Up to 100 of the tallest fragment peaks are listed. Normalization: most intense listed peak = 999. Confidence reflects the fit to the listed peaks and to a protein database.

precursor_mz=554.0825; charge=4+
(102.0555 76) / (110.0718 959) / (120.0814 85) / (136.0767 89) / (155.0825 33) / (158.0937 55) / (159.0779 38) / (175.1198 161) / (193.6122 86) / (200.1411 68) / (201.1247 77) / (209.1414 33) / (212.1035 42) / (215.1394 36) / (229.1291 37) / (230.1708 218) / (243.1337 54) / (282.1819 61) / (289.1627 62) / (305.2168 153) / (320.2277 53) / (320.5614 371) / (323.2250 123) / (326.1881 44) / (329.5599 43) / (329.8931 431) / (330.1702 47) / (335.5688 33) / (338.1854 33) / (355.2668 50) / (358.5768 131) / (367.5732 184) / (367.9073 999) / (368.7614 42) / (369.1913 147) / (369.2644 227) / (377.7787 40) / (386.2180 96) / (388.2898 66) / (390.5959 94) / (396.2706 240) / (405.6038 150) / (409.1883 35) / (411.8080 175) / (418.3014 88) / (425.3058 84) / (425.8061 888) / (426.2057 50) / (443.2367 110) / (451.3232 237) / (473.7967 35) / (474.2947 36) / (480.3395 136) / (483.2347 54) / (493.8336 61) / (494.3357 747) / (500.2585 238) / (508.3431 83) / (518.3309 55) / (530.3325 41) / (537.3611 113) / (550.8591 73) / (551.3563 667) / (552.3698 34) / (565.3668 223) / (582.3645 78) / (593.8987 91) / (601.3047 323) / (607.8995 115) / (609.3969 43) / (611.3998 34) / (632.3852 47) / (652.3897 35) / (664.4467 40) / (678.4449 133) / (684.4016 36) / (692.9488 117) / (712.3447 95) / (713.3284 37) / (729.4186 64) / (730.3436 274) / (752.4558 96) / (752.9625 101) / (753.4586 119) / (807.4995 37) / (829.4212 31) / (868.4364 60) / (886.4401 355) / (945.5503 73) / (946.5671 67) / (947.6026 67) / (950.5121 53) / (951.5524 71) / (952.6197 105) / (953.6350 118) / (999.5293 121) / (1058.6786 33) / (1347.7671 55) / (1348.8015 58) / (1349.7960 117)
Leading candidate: [+304.2071]-K[+304.2071]LHNILGVETGGPGGR (prob. 99%)
Mods: a TMTpro tag on the N-terminus and a TMTpro tag on K1
Monoisotopic mass: 2212.2937 Da
Bond coverage: 14 of 15
Residues the ladder does not order: none
Annotated peaks: imm E at 102.0555, imm H at 110.0718, int GP at 155.0825, y1-NH3 at 158.0937, int TG at 159.0779, y1 at 175.1198, y4^2+ at 193.6122, int GGP at 212.1035, y3 at 289.1627, intact tag at 305.2168, b3^3+ at 329.8931, int VET at 330.1702, b4^3+ at 367.9073, y4-NH3 at 369.1913, b1^2+ at 369.2644, y4 at 386.2180, b5^3+ at 405.6038, b2^2+ at 425.8061, y5-NH3 at 426.2057, y5 at 443.2367, y6-NH3 at 483.2347, b3^2+ at 494.3357, y6 at 500.2585, b4^2+ at 551.3563, y7 at 601.3047, b5^2+ at 607.8995, b6^2+ at 664.4467, b7^2+ at 692.9488, y8-H2O at 712.3447, y8-NH3 at 713.3284, y8 at 730.3436, y9 at 829.4212, y10-H2O at 868.4364, y10 at 886.4401, y11 at 999.5293

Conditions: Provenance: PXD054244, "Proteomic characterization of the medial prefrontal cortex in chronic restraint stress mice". Derived from Mus musculus. Sample details: material: medial prefrontal cortex. Digested with trypsin. Source instrument: Orbitrap Fusion Lumos.